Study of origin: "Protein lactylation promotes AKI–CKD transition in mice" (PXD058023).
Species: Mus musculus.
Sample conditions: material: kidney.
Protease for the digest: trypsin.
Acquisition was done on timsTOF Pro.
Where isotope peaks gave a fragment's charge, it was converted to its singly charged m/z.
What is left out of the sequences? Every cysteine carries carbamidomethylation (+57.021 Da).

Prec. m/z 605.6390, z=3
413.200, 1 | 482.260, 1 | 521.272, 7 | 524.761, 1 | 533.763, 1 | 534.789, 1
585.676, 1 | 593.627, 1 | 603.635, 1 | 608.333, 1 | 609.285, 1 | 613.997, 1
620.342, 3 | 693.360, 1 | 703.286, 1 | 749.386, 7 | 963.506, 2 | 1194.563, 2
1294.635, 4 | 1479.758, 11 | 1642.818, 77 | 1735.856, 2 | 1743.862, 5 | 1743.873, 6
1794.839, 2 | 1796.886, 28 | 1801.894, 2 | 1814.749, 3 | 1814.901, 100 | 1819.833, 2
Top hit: ATYDKLCK[+86.0368]EVPNYK
Estimated confidence: good
Modifications: hydroxyisobutyrylation on K8 | Molecular formula: C81H127N19O26S | Calculated monoisotopic mass: 1813.8920 Da | Mass error: +1.7 ppm | Matched intensity: 79% | Bond coverage: 7 of 13 | Neutral mass: 1813.895 Da | Order taken from the database: D4-C7, P11-K14
Fragment ions: 482.26 [y7++] | 521.27 [y4] | 524.76 [b8-H2O++] | 533.76 [b8++] | 620.34 [y5] | 749.39 [y6] | 963.51 [y7] | 1294.64 [b10] | 1479.76 [y11] | 1642.82 [y12] | 1743.86 [y13] | 1814.90 [precursor]